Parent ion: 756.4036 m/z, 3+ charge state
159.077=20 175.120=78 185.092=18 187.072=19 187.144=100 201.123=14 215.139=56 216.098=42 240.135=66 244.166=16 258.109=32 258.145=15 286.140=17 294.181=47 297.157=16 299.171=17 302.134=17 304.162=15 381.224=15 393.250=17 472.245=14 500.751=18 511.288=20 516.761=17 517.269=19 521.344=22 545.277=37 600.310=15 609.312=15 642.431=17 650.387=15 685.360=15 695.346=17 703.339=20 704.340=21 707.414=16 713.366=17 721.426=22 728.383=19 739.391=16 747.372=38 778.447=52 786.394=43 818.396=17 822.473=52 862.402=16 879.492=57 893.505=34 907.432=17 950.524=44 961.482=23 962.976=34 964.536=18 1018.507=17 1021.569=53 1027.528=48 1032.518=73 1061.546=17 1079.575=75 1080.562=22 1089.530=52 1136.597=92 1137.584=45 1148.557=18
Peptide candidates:
1. TLKGETTTEAVDAATAE(cam)KVFK: 0.60
2. TLKGETTTEAVD(cam)AATAEKVFK: 0.05
3. other: 0.35
Peak labels, taking the likeliest candidate: 294.18 is y2 +FK, 393.25 is y3 +V, 521.34 is y4 +K, 707.41 is y5 +E(cam), 778.45 is y6 +A, 879.49 is y7 +T, 950.52 is y8 +A, 1021.57 is y9 +A, 511.29 is y9 2+, 1136.60 is y10 +D, 962.98 is y18 2+, 215.14 is b2 +TL, 961.48 is b9, 1032.52 is b10 +A, 516.76 is b10 2+, 1018.51 is y19-NH3 2+, 472.25 is b9-H2O 2+, 187.14 is a2, 258.11 is internal DAA, 286.14 is internal AVD, 302.13 is internal TEA

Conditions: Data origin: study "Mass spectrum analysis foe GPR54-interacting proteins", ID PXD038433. Taxon: Mus musculus. Sample conditions: strain: RAW264.7; material: macrophage cell line whole-cell lysate; time: 20 minutes; extract: anti-Gpr54 immunoprecipitation, on-bead tryptic digest. Proteins were cut into peptides with trypsin. MS2 spectra: HCD, acquired on Q Exactive.